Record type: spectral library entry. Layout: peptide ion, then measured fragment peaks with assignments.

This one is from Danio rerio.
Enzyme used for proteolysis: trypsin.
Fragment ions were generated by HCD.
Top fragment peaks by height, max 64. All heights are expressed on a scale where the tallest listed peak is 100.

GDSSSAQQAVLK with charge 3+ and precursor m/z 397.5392
	(127.051, 98)
	(129.066, 34)
	(129.103, 49) = y1-H2O
	(130.087, 40) = y1-NH3
	(131.082, 12)
	(136.076, 12)
	(143.082, 16)
	(143.118, 7)
	(145.061, 30) = a2
	(147.077, 26)
	(147.113, 100) = y1
	(157.061, 19)
	(159.077, 10)
	(159.113, 54)
	(171.114, 10)
	(173.056, 40) = b2
	(173.093, 8)
	(175.072, 21)
	(175.119, 14)
	(183.077, 9)
	(185.166, 8)
	(187.109, 8)
	(200.103, 23)
	(223.108, 9)
	(226.083, 10)
	(227.214, 12)
	(227.231, 10)
	(233.165, 9)
	(240.098, 16)
	(242.078, 8) = b3-H2O
	(244.093, 17)
	(246.157, 11)
	(260.088, 12) = b3
	(260.197, 76) = y2
	(299.173, 19) = int(QAV)
	(311.100, 10)
	(311.135, 20)
	(329.110, 12) = b4-H2O
	(334.709, 12)
	(359.241, 11)
	(359.266, 22) = y3
	(365.183, 9)
	(382.210, 11)
	(391.235, 11)
	(392.238, 17)
	(410.204, 10)
	(416.142, 12) = b5-H2O
	(430.303, 50) = y4
	(469.169, 9)
	(487.179, 12) = b6-H2O
	(505.191, 7) = b6
	(522.305, 23)
	(535.270, 14)
	(540.350, 8)
	(541.336, 27) = y5-NH3
	(558.363, 28) = y5
	(595.271, 12)
	(607.328, 19)
	(651.343, 24)
	(652.361, 16)
	(669.394, 24) = y6-NH3
	(682.341, 21)
	(686.419, 13) = y6
	(722.386, 7)
Assignment confidence: 99%